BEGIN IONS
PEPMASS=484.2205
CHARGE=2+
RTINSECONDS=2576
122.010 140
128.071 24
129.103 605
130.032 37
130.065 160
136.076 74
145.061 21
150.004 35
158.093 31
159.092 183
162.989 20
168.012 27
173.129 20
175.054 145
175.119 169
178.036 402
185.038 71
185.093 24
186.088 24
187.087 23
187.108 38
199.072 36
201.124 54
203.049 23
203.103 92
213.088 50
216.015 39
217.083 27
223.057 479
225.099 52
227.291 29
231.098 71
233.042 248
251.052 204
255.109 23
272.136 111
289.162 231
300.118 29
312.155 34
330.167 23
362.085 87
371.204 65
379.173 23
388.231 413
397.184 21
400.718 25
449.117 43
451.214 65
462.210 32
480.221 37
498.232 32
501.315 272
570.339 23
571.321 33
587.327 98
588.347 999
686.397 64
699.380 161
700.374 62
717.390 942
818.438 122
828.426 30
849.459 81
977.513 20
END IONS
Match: C[+45.9877]TESLVNR
Estimated probability: 99%
Other candidates: none
Modifications: methylthio (MMTS) blocking on C1
Monoisotopic mass: 966.4263 Da
Mass error: +0.2 ppm
Explained intensity: 66%
Termini: one end was not made by the enzyme
Order not fixed by the main ion series: none
Fragment annotation: 122.01 -> a1, 158.09 -> y1-NH3, 173.13 -> int SL-CO, 175.12 -> y1, 199.07 -> int ES-H2O, 201.12 -> int SL, 203.10 -> int TE-CO, 213.09 -> int TE-H2O, 217.08 -> int ES, 223.06 -> a2, 231.10 -> int TE, 233.04 -> b2-H2O, 251.05 -> b2, 272.14 -> y2-NH3, 289.16 -> y2, 312.16 -> int ESL-H2O, 330.17 -> int ESL, 362.09 -> b3-H2O, 371.20 -> y3-NH3, 388.23 -> y3, 400.72 -> y7-H2O++, 449.12 -> b4-H2O, 501.32 -> y4, 570.34 -> y5-H2O, 571.32 -> y5-NH3, 588.35 -> y5, 699.38 -> y6-H2O, 717.39 -> y6, 818.44 -> y7

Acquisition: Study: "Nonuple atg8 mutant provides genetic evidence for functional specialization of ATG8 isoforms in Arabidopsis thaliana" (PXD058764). The biological source of the sample is Arabidopsis thaliana. Enzymatic digestion was performed using trypsin. The mass spectrometer used was Orbitrap Exploris 480, with HCD as the fragmentation method.